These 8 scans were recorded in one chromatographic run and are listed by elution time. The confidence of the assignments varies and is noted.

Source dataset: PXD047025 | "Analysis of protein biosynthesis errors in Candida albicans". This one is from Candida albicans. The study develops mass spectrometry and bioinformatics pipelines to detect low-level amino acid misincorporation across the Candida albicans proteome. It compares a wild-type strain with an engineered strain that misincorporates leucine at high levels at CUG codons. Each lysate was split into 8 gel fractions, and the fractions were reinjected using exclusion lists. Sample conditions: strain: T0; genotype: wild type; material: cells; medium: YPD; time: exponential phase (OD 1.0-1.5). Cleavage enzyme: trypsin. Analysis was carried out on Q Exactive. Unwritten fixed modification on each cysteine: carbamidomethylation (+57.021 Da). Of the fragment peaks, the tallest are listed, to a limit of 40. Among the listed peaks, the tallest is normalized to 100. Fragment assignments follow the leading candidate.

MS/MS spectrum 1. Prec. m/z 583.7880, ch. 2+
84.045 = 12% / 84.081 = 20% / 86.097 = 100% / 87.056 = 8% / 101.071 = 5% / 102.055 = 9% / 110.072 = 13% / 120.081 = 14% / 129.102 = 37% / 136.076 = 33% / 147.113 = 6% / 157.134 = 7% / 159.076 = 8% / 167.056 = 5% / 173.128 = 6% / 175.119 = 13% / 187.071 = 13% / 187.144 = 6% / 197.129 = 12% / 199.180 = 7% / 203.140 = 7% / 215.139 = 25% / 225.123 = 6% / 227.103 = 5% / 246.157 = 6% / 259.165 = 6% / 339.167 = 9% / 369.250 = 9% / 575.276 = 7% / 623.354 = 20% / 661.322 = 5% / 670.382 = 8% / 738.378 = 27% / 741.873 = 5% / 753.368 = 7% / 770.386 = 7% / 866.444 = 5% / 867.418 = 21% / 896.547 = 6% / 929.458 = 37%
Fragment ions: no assignments
Call: unidentified

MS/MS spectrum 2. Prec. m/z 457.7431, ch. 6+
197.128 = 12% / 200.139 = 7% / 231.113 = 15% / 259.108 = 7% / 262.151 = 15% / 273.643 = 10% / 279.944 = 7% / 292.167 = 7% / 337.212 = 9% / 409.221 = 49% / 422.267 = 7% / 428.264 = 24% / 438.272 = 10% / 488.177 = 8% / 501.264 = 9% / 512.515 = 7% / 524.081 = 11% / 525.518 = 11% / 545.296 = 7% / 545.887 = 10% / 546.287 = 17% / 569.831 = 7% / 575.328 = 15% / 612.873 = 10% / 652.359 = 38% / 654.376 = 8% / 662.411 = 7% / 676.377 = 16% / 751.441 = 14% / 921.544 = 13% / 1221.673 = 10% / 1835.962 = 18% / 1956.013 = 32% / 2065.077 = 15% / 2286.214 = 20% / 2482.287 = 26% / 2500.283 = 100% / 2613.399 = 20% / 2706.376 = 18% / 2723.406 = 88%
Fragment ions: 262.151: y2, 409.221: y3, 273.643: y4^2, 2500.283: y20, 2613.399: y21, 2482.287: y20-18, 1221.673: b10-18
Call: QLFVRPLRNDVTREEVQDHFSR - 60%

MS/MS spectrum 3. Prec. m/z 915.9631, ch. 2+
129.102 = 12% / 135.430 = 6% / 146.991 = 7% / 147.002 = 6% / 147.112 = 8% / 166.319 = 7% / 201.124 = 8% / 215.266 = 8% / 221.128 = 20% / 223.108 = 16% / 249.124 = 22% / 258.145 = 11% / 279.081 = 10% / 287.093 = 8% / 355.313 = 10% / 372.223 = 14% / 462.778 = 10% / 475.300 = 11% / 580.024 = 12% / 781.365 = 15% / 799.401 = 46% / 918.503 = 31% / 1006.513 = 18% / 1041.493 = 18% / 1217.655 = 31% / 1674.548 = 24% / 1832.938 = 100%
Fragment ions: 147.112: y1, 372.223: y3, 799.401: y7, 249.124: b2, 475.300: b4, 129.102: y1-18, 258.145: y2-17, 221.128: a2
Call: TFLLNNLDTPSNEPQK - 85%

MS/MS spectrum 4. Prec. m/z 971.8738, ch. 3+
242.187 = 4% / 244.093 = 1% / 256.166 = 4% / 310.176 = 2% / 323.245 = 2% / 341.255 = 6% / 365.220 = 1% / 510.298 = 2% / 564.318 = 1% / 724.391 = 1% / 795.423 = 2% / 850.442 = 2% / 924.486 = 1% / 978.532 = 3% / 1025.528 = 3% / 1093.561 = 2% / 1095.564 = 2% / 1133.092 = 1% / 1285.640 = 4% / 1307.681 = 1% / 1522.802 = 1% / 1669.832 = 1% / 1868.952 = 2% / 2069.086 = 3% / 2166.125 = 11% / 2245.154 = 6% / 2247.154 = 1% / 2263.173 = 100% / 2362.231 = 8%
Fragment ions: no assignments
Call: not identified

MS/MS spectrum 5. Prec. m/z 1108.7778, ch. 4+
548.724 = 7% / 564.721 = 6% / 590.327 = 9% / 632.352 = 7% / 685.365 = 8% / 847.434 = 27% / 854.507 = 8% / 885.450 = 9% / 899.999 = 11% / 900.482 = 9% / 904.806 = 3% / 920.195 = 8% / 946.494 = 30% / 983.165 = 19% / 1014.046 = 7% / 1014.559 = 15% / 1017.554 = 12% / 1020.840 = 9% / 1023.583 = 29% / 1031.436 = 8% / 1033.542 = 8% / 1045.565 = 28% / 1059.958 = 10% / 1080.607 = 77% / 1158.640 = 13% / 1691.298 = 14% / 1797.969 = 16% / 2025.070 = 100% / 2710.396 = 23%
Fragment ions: no assignments
Call: unknown

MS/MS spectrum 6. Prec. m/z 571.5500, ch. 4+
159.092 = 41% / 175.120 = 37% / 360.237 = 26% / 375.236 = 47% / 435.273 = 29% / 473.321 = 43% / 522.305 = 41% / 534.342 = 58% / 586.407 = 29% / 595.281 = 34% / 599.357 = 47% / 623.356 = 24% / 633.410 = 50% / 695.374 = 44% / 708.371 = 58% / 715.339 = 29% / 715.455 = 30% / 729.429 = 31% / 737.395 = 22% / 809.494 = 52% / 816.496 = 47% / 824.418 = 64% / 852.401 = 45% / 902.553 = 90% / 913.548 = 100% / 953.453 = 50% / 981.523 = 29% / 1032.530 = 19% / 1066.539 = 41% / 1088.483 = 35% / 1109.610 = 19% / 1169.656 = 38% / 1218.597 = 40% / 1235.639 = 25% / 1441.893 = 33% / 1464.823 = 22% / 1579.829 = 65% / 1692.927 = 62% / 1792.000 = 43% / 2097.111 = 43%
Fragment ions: 695.374: y6, 824.418: y7, 2097.111: y17, 1218.597: b9, 375.236: y3-18, 1088.483: b8-17, 159.092: imm W
Call: WDKNRFEEIIKETSNFVK - 60%
Looks chimeric with: SRTLTAVHDKILEDLVFPTEIIGKR (5+), giving 175.120: y1, 360.237: y3, 473.321: y4, 586.407: y5, 729.429: b7, 816.496: y7, 913.548: y8, 1109.610: b10, 1464.823: b13, 1692.927: b15, 1792.000: b16

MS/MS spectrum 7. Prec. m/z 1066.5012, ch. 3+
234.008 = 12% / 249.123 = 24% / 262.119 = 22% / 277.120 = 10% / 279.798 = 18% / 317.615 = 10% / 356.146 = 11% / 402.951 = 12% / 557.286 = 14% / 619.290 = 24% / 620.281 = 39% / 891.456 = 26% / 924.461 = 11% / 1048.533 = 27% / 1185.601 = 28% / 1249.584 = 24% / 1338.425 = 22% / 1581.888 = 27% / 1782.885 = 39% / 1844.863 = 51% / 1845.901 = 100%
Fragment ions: 262.119: y4^2, 620.281: y5, 1249.584: y11, 1845.901: y16, 277.120: b2, 619.290: b5-18, 249.123: a2, 356.146: internal PEE
Call: EFFNVAEETGEVPEEIKSDLSNLPNM(+15.99)SR - 60%

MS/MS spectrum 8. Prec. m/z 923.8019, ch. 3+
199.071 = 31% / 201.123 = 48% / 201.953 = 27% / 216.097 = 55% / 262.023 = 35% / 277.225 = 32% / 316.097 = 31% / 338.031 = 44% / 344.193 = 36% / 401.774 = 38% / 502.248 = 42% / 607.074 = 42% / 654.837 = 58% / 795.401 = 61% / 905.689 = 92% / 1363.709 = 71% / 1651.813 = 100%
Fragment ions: 795.401: y6, 1651.813: y13, 216.097: b2, 199.071: b2-17
Call: NTAPVFLDFIINQCLLDSERFEK - 60%